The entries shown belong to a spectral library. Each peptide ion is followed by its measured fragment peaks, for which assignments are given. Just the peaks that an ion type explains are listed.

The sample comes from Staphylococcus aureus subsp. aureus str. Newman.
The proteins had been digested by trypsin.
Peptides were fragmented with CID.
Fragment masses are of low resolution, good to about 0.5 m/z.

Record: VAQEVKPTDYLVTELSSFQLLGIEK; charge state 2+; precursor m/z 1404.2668
	672.6(23) <y6>
	968.7(61) <b9>
	1034.7(39) <y9>
	1121.8(41) <y10>
	1141.6(53) <y20++>
	1234.9(60) <y11>
	1244.7(28) <b11>
	1266.8(16) <b23++>
	1343.8(72) <b12>
	1345.0(31) <b12 isotope>
	1363.9(26) <y12>
	1464.8(91) <y13>
	1465.8(65) <y13 isotope>
	1564.0(37) <y14>
	1564.9(31) <y14 isotope>
	1574.0(35) <b14>
	1574.9(15) <b14 isotope>
	1677.1(33) <y15>
	1687.0(41) <b15>
	1774.1(18) <b16>
	1840.0(100) <y16>
	1841.2(52) <y16 isotope>
	1955.0(18) <y17>
	1956.1(15) <y17 isotope>
P(correct): 0.90